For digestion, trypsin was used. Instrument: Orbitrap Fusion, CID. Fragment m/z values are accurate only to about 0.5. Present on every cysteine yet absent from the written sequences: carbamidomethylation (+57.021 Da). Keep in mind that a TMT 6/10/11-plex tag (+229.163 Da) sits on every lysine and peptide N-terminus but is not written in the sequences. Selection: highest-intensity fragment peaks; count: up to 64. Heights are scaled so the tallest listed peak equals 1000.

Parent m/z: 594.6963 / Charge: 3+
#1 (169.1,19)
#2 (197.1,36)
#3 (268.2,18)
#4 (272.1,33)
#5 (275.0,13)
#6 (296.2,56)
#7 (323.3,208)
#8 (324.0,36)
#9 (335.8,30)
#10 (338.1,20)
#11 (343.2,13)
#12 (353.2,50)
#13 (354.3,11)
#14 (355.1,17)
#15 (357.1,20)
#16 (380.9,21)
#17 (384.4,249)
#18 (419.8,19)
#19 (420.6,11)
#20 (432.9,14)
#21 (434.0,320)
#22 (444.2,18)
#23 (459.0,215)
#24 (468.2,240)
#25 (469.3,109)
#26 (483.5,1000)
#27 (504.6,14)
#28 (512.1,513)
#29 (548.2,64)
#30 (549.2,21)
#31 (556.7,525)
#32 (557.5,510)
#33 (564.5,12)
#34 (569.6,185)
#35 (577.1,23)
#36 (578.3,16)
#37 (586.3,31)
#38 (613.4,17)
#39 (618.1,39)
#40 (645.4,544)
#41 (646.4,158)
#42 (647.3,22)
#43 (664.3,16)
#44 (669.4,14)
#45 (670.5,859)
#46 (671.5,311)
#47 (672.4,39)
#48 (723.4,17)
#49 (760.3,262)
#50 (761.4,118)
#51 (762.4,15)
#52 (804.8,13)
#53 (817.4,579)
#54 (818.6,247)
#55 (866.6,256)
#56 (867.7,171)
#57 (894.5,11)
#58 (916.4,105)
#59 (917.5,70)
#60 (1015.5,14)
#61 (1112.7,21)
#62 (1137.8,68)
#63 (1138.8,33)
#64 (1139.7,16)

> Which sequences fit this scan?
* LTLIPVVGDPPLYR	99%

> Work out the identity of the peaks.
483.5 b7²⁺ | 670.5 b4 | 817.4 y7 | 645.4 y5 | 556.7 y10²⁺ | 512.1 b8²⁺ | 557.5 b3 | 434.0 b6²⁺ | 671.5 b4 iso1 | 760.3 y6 | 866.6 b6 | 384.4 b5²⁺ | 459.0 y8²⁺ | 323.3 y5²⁺ | 569.6 b9²⁺ | 867.7 b6 iso1 | 646.4 y5 iso1 | 761.4 y6 iso1 | 916.4 y8 | 917.5 y8 iso1 | 1137.8 b9 | 618.1 b10²⁺ | 1138.8 b9 iso1 | 380.9 y6²⁺ | 1112.7 y10

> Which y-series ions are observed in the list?
y5, y6, y7, y8 and y10.

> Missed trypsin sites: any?
No site was missed.